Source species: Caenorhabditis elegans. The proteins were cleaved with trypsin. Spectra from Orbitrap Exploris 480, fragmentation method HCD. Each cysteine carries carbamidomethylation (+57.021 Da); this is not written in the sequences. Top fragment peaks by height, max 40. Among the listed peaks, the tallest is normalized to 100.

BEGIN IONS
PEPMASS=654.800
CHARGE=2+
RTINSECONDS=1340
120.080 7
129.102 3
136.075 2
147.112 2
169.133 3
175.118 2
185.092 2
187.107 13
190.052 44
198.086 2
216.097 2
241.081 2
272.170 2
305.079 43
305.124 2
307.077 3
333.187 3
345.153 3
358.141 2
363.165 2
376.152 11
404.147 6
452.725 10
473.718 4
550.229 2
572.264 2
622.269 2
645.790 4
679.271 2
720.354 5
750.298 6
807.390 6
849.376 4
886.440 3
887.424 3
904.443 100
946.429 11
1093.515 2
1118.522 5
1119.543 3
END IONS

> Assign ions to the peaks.
147.112: y1 +K
550.229: y4 +CNE
679.271: y5 +E
750.298: y6 +A
849.376: y7 +V
946.429: y8 +P
473.718: y8^2
216.097: b2 +QS
363.165: b3 +F
129.102: y1-H2O
198.086: b2-H2O
345.153: b3-H2O
645.790: parent-H2O^2
120.080: imm. F

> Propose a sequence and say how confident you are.
1. QSFPVAECNEK (99%)

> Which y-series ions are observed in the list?
y1, y4, y5, y6, y7 and y8.

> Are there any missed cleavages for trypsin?
None present.

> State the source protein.
DEP domain-containing protein (CELE_Y45F10A.7, O62456), residues 243 to 253.

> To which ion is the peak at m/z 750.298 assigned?
What appears at m/z 750.298 is y6, namely the last 6 residues (AECNEK), charge 1+.